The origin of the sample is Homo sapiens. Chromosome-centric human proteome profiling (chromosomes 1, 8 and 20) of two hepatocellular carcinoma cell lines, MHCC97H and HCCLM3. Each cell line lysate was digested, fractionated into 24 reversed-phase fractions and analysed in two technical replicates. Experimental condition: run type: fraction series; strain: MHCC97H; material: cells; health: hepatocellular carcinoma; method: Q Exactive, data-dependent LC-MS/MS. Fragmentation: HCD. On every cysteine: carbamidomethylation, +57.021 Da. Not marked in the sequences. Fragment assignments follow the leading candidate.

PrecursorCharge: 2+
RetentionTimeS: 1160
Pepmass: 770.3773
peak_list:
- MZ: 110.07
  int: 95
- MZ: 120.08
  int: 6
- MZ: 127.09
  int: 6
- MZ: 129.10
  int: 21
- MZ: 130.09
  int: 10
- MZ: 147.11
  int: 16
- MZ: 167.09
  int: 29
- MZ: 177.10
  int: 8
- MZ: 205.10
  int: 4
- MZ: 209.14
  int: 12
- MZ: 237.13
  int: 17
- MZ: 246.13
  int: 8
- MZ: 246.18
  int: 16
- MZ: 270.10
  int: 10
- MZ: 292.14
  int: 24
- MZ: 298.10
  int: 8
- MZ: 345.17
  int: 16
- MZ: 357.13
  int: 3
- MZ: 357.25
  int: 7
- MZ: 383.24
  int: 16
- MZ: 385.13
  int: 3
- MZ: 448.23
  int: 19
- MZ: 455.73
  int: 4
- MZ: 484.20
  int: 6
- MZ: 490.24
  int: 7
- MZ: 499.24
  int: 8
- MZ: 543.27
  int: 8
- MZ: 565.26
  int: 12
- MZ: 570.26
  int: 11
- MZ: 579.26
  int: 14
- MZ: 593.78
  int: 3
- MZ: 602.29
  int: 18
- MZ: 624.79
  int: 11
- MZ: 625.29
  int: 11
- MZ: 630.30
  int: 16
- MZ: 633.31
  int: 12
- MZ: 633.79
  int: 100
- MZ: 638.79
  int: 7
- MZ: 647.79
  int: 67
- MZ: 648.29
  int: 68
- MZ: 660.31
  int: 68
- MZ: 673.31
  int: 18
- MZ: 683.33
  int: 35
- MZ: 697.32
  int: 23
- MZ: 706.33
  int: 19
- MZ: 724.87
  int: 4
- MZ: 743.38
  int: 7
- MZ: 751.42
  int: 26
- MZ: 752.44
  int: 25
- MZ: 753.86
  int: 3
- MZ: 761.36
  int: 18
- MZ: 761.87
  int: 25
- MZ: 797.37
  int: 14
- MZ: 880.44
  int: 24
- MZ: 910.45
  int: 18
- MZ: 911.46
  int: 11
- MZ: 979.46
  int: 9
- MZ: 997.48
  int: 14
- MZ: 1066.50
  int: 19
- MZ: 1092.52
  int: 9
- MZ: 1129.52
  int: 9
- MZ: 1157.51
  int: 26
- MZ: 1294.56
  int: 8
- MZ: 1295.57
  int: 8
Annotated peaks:
- 147.11: y1
- 246.18: y2
- 383.24: y3
- 543.27: y4
- 630.30: y5
- 743.38: y6
- 880.44: y7
- 1092.52: y9
- 205.10: b2
- 448.23: b4
- 660.31: b6
- 797.37: b7
- 910.45: b8
- 455.73: b8 2+
- 997.48: b9
- 499.24: b9 2+
- 1157.51: b10
- 579.26: b10 2+
- 1294.56: b11
- 647.79: b11 2+
- 697.32: b12 2+
- 129.10: y1-H2O
- 130.09: y1-NH3
- 979.46: b9-H2O
- 490.24: b9-H2O 2+
- 570.26: b10-H2O 2+
- 638.79: b11-H2O 2+
- 177.10: a2
- 1129.52: a10
- 761.36: prec-H2O 2+
- 761.87: prec-NH3 2+
- 209.14: int(HV-CO)
- 237.13: int(HV)
- 270.10: int(CH-CO)
- 298.10: int(CH)
- 385.13: int(SCH)
- 484.20: int(SCHV)
- 110.07: imm H
- 120.08: imm F
- 648.29: b11 2+ 13C
- 1295.57: b11 13C
Rank 1: GFSRPDHLSCHVK
Certainty: 99%
Mods: only the fixed ones
Precursor mass error: -0.8 ppm
Explained intensity: 64%
Stretches of unproven order: G1-F2, S3-R4, P5-D6